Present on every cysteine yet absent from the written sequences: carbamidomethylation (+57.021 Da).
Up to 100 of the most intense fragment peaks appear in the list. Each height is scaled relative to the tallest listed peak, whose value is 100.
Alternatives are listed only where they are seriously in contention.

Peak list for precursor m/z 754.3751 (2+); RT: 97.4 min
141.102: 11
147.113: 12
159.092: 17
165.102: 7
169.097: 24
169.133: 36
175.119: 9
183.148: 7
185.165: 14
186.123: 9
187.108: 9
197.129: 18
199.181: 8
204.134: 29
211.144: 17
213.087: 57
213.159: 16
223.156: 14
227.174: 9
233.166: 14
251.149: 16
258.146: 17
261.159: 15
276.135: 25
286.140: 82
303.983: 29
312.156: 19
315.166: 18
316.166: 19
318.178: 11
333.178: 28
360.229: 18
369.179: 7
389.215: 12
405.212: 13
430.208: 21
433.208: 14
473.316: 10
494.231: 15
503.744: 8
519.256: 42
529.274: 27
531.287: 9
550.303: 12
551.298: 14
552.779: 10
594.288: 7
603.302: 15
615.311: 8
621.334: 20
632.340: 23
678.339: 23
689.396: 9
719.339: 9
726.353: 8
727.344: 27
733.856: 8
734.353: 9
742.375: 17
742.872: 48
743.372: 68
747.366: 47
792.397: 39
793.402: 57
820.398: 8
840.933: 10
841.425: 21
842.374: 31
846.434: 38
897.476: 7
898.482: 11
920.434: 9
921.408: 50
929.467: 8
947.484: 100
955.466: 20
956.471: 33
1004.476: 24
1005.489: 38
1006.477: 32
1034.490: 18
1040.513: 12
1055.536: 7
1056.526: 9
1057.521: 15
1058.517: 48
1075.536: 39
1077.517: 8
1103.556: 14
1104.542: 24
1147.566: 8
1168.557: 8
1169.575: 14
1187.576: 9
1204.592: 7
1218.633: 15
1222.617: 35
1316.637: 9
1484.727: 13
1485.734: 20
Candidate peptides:
  GDIFQTVDLWEGK, probability 0.99
Molecular formula: C69H102N16O22
Bond coverage: 10 of 12
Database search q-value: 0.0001
Organism: Danio rerio
Precursor neutral mass: 1506.736 Da
Assignments: 147.113 -> y1, 159.092 -> imm W, 186.123 -> y2-H2O, 187.108 -> y2-NH3, 204.134 -> y2, 258.146 -> a3, 286.140 -> b3, 315.166 -> y3-H2O, 333.178 -> y3, 389.215 -> int(IFQ), 405.212 -> a4, 433.208 -> b4, 519.256 -> y4, 529.274 -> y9-H2O^2, 603.302 -> y10-NH3^2, 615.311 -> y5-NH3, 632.340 -> y5, 743.372 -> b7-H2O, 747.366 -> y6, 846.434 -> y7, 929.467 -> y8-H2O, 947.484 -> y8, 1058.517 -> y9-NH3, 1075.536 -> y9, 1204.592 -> y10-H2O, 1222.617 -> y10

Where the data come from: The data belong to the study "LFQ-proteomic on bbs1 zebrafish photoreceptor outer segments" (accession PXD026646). This sample is of Danio rerio origin. The sample: material: photoreceptor outer segments (retina); genotype: bbs1 knockout; time: adult, 5 months; extract: sucrose gradient enriched outer segments. The peptides come from proteins digested with trypsin. Fragmentation: HCD; instrument: Q Exactive HF.